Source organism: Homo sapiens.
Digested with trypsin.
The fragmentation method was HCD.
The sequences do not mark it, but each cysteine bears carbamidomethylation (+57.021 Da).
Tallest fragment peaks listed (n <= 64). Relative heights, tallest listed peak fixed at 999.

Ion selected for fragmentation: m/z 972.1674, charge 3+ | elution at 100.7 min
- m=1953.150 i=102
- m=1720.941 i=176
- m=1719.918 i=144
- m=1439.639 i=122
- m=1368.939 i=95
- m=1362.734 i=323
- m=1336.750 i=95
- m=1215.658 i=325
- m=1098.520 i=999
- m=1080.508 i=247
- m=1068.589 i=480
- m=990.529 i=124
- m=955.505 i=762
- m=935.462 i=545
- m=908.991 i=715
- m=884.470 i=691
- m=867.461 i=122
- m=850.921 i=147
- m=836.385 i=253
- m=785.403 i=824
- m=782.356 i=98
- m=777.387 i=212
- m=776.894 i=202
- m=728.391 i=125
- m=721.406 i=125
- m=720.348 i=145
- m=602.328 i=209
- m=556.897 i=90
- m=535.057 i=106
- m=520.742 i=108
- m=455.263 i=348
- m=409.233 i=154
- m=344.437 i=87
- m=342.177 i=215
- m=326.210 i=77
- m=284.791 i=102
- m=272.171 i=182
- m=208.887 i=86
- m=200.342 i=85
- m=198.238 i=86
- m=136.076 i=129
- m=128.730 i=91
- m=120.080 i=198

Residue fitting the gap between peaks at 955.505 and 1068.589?
Gap 113.084: leucine or isoleucine (L/I), residue mass 113.084.

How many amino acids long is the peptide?
Residue count: 25.

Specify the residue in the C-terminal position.
Arginine, i.e. R.

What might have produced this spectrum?
(ac)-AHQNTLEVYPPFLFFLAVGGVYHPR
Match confidence: near certain

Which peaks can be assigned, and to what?
120.080 -> imm(F); 136.076 -> imm(Y); 272.171 -> y(2); 342.177 -> internal PPF; 409.233 -> y(3); 455.263 -> internal PPFL; 602.328 -> internal PPFLF; 720.348 -> b(12)²⁺; 728.391 -> y(6); 776.894 -> b(13)²⁺; 785.403 -> y(7); 836.385 -> b(7); 884.470 -> y(8); 908.991 -> y(16)²⁺; 935.462 -> b(8); 955.505 -> y(9); 990.529 -> y(17)²⁺; 1068.589 -> y(10); 1080.508 -> b(9)-H2O; 1098.520 -> b(9); 1215.658 -> y(11); 1362.734 -> y(12); 1719.918 -> y(15)

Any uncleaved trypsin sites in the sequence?
None present.

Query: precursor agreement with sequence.
The m/z calculates to 972.1728, so the error is -5.6 ppm.